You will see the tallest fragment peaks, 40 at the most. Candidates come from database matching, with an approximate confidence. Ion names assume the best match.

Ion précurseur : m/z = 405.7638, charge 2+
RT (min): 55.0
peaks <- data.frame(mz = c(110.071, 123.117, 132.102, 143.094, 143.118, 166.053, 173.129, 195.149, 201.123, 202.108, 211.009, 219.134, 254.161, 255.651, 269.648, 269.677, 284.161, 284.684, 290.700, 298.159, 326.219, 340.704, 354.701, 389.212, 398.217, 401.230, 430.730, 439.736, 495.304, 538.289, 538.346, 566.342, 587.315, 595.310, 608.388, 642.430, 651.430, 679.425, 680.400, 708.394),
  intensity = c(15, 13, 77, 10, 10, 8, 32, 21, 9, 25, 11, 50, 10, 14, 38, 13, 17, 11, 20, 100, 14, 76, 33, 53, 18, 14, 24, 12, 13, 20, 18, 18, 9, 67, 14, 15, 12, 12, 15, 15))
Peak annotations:
mz,ion
132.102,y1
642.430,y6
495.304,b5
566.342,b6
679.425,b7
538.346,a6
651.430,a7
Proposed sequence: APRVAALI [0.65] or APLRGALL [0.10]

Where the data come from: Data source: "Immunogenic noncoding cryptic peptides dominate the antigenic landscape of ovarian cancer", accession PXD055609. Species: Homo sapiens. Recorded for this sample: clinical group: metastatic ovarian cancer; extract: HLA class I immunopeptidome. There was no protease digestion in this experiment. For these measurements the instrument was Orbitrap Eclipse and fragmentation was done by HCD.